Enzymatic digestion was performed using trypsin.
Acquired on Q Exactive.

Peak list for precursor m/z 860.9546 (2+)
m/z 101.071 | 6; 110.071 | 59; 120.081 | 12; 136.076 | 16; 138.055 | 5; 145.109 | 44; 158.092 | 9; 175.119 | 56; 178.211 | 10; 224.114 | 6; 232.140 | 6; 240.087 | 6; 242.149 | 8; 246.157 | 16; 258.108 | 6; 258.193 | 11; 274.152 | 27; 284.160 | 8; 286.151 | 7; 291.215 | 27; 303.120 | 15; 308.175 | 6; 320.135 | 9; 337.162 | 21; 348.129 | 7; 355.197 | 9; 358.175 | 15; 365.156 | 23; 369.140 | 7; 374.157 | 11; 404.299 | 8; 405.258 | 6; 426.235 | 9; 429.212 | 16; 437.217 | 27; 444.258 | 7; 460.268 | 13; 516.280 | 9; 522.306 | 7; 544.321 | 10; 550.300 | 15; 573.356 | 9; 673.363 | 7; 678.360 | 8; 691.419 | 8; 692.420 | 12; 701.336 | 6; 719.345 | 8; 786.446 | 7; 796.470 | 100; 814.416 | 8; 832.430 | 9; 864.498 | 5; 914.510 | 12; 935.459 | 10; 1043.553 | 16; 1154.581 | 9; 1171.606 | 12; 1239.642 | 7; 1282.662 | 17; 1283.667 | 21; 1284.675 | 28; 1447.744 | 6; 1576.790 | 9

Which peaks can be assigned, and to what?
101.071  imm(Q)
136.076  imm(Y)
145.109  cleaved tag
158.092  y1-NH3
175.119  y1
246.157  a1
274.152  b1
286.151  y2-NH3
437.217  b2
522.306  a3
544.321  y4
550.300  b3
673.363  y5
678.360  b4
786.446  y6
914.510  y7
935.459  b6
1043.553  y8
1154.581  y9-NH3
1171.606  y9
1447.744  y11

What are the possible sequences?
(+144.10)-EYLQEQLEQLQR
Estimated confidence: 99%

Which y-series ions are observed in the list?
y1, y4, y5, y6, y7, y8, y9 and y11.

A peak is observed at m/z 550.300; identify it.
That's b3 at m/z 550.300, in other words the first 3 residues (EYL), charge 1+.

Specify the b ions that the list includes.
b1, b2, b3, b4 and b6.